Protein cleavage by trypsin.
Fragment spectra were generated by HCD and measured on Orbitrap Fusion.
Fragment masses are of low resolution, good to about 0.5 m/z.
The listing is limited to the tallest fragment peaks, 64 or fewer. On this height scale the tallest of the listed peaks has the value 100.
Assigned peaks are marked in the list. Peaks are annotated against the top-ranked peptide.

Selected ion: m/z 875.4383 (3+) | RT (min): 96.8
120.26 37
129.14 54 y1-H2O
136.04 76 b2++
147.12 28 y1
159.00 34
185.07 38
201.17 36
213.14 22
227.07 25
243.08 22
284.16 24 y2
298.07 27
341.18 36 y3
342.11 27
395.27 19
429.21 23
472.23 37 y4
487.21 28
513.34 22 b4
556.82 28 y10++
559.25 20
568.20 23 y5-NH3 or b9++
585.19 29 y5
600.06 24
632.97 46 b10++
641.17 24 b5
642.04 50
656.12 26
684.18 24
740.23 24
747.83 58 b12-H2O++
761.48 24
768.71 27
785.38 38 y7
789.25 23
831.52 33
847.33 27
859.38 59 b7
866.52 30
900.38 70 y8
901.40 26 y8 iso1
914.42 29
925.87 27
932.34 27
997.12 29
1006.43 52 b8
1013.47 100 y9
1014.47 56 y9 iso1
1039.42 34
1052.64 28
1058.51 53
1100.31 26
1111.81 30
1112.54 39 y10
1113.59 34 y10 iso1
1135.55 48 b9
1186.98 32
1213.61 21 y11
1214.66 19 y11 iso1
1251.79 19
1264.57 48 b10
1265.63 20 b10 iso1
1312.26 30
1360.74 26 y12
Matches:
1. LRQDQFAFEEFTVLDTVIMGHK, probability 90%
Elemental formula: C119H182N30O35S | Bonds covered: 17 of 21 | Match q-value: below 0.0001